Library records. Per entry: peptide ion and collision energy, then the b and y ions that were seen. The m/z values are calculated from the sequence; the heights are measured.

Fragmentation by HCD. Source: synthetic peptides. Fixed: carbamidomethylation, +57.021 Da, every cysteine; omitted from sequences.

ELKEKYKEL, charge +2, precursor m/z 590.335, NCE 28
132.102 6 y1
243.134 79 b2
261.145 14 y2
371.229 5 b3
389.239 21 y3
460.266 29 b7++
469.271 87 y7++
500.271 16 b4
524.787 100 b8++
525.813 62 y8++
552.303 23 y4
628.366 10 b5
680.398 32 y5
791.430 26 b6
809.440 55 y6
919.525 30 b7
937.535 55 y7
1048.567 9 b8
1050.619 3 y8

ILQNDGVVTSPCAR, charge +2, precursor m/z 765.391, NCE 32
175.119 12 y1
227.175 16 b2
246.156 3 y2
355.234 12 b3
406.187 2 y3
469.277 2 b4
503.239 47 y4
584.304 3 b5
590.271 37 y5
641.325 3 b6
652.307 4 y12++
691.319 72 y6
708.849 2 y13++
740.394 4 b7
790.388 100 y7
889.456 15 y8
946.477 49 y9
1061.504 26 y10
1175.547 44 y11
1303.606 14 y12
1416.690 3 y13

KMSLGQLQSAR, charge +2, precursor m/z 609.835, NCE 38
175.119 23 y1
246.156 4 y2
260.143 10 b2
333.188 6 y3
461.247 11 y4
574.331 14 y5
645.339 1 b6
702.389 9 y6
759.411 60 y7
872.495 27 y8
959.527 100 y9
1090.567 53 y10

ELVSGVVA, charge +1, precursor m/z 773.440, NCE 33
189.123 30 y2
243.134 84 b2
288.192 2 y3
342.202 36 b3
429.234 10 b4
432.245 5 y5
486.256 100 b5
531.314 3 y6
585.324 60 b6
684.393 9 b7

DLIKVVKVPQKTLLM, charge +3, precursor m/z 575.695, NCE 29
150.058 43 y1
229.118 27 b2
263.142 15 y2
342.202 11 b3
398.768 4 b7++
415.744 100 y7++
448.302 37 b8++
465.278 10 y8++
470.297 2 b4
496.829 1 b9++
529.326 4 y9++
560.858 4 b10++
569.366 18 b5
578.860 5 y10++
605.369 5 y5
624.906 5 b11++
628.394 14 y11++
668.434 20 b6
675.429 6 b12++
692.441 31 y12++
731.971 34 b13++
733.428 4 y6
748.983 11 y13++
788.513 38 b14++
796.529 13 b7
830.480 56 y7
895.598 24 b8
929.549 4 y8

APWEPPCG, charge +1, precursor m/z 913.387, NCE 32
169.097 3 b2
236.070 4 y2
333.123 22 y3
355.176 4 b3
430.175 100 y4
484.219 7 b4
581.272 2 b5

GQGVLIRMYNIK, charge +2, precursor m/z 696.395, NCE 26
147.113 78 y1
186.087 43 b2
243.109 28 b3
260.197 45 y2
342.177 23 b4
374.240 17 y3
455.261 5 b5
525.810 8 y8++
537.303 16 y4
566.800 35 b10++
568.345 6 b6
575.344 6 y9++
603.855 36 y10++
623.342 20 b11++
668.344 18 y5
724.446 16 b7
824.445 39 y6
855.487 7 b8
937.529 38 y7
1018.550 37 b9
1050.613 66 y8
1132.593 100 b10
1206.703 52 y10
1245.677 80 b11

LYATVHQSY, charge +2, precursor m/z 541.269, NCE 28
182.081 6 y1
269.113 4 y2
277.155 37 b2
348.192 5 b3
397.172 3 y3
484.727 2 y8++
534.231 21 y4
633.299 8 y5
685.367 1 b6
734.347 20 y6
805.384 100 y7
813.425 2 b7
900.457 3 b8
968.447 26 y8